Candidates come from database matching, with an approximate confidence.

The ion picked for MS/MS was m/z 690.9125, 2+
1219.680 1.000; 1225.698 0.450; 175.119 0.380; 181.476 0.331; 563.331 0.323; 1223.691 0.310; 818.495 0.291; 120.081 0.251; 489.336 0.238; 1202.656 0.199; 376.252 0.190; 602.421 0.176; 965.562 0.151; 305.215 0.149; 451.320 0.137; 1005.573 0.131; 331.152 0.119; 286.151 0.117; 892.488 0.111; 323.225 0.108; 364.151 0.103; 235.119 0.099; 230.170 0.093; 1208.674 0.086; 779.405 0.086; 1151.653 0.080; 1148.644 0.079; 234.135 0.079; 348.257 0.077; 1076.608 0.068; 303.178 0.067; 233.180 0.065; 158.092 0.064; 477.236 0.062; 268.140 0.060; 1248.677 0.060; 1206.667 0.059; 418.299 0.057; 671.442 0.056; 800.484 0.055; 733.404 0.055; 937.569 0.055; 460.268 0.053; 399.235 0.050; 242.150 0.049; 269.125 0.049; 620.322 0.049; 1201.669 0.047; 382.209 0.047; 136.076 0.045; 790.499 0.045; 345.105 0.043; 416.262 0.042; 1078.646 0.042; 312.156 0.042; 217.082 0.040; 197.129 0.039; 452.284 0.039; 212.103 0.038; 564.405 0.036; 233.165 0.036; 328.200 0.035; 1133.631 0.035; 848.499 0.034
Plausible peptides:
1. [TMTpro]-ALLSEFLQR | 99%
Modifications: a TMTpro tag on the N-terminus
Chemical formula: C57[13C]7H106N14[15N]2O17
Intensity explained: 43%
Bond coverage: 7 of 8
Protein's organism: Mus musculus
Stretches of unproven order: S4-E5
Assigned peaks:
1219.680 1.000 <?>; 1225.698 0.450 <?>; 175.119 0.380 <y1>; 181.476 0.331 <?>; 563.331 0.323 <y4>; 1223.691 0.310 <?>; 818.495 0.291 <b5>; 120.081 0.251 <F immonium>; 489.336 0.238 <b2>; 1202.656 0.199 <?>; 376.252 0.190 <b1>; 602.421 0.176 <b3>; 965.562 0.151 <b6>; 305.215 0.149 <tag ion>; 451.320 0.137 <?>; 1005.573 0.131 <y8>; 331.152 0.119 <?>; 286.151 0.117 <y2-NH3>; 892.488 0.111 <y7>; 323.225 0.108 <?>; 364.151 0.103 <int(SEF)>; 235.119 0.099 <?>; 230.170 0.093 <?>; 1208.674 0.086 <?>; 779.405 0.086 <y6>; 1151.653 0.080 <?>; 1148.644 0.079 <?>; 234.135 0.079 <?>; 348.257 0.077 <a1>; 1076.608 0.068 <?>; 303.178 0.067 <y2>; 233.180 0.065 <?>; 158.092 0.064 <y1-NH3>; 477.236 0.062 <int(LSEF)>; 268.140 0.060 <?>; 1248.677 0.060 <?>; 1206.667 0.059 <?>; 418.299 0.057 <?>; 671.442 0.056 <b4-H2O>; 800.484 0.055 <b5-H2O>; 733.404 0.055 <?>; 937.569 0.055 <a6>; 460.268 0.053 <?>; 399.235 0.050 <y3-NH3>; 242.150 0.049 <?>; 269.125 0.049 <?>; 620.322 0.049 <?>; 1201.669 0.047 <?>; 382.209 0.047 <?>; 136.076 0.045 <?>; 790.499 0.045 <a5>; 345.105 0.043 <?>; 416.262 0.042 <y3>; 1078.646 0.042 <b7>; 312.156 0.042 <?>; 217.082 0.040 <?>; 197.129 0.039 <?>; 452.284 0.039 <?>; 212.103 0.038 <?>; 564.405 0.036 <?>; 233.165 0.036 <?>; 328.200 0.035 <?>; 1133.631 0.035 <?>; 848.499 0.034 <?>

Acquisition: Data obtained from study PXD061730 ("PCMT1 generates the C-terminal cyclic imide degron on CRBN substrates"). Organisms in this study: Homo sapiens and Mus musculus. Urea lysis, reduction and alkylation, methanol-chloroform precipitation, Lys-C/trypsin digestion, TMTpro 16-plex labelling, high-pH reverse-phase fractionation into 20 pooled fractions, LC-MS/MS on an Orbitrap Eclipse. Experimental condition: run type: fraction series; material: hippocampus; tmt channels: wild type and Crbn knockout mice (4 each); fraction: 7. The protease here was trypsin. The mass spectrometer used was Orbitrap Eclipse, with HCD as the fragmentation method.